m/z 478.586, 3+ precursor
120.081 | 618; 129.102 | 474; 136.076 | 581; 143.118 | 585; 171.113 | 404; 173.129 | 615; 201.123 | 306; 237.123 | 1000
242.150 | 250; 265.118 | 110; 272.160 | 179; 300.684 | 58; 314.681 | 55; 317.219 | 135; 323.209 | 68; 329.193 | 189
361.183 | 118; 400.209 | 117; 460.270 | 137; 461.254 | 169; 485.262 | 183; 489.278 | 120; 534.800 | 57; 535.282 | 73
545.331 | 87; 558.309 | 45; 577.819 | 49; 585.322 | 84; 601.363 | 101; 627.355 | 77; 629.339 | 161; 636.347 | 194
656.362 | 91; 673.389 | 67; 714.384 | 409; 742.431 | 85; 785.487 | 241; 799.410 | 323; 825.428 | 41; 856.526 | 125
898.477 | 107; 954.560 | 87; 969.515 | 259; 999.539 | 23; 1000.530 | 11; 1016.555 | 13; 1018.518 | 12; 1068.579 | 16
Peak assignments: 361.183 y3 +GER; 489.278 y4 +K; 636.347 y5 +F; 799.410 y6 +Y; 400.209 y6^2; 898.477 y7 +V; 969.515 y8 +A; 485.262 y8^2; 1068.579 y9 +V; 534.800 y9^2; 585.322 y10^2 +T; 265.118 b2 +TY; 237.123 a2; 143.118 internal-VA-CO; 171.113 internal-VA; 173.129 internal-TV-CO; 201.123 internal-TV; 272.160 internal-TVA; 120.081 imm. F; 136.076 imm. Y
Suggested sequence: TYTVAVYFKGER, 99%
Modifications: none
Elemental formula: C67H100N16O19
Theoretical neutral mass: 1432.7351 Da
Explained intensity: 64%
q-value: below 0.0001
Observed mass: 1432.736 Da
Order taken from the database: T1-Y2, G10-R12
Apparently also in the isolation window: QVIHPALQEVGLK/3 at m/z 477.95, with 317.219 y3; 545.331 y5; 673.389 y6; 954.560 y9; 1016.555 b9

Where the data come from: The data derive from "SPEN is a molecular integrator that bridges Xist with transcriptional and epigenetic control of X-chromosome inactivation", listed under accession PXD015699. The sample was sourced from Mus musculus. Sample conditions: material: nuclear extract; extract: GFP-trap immunoprecipitate. Peptides were produced with trypsin as the protease. Note that the data were acquired on Q Exactive HF-X with HCD fragmentation.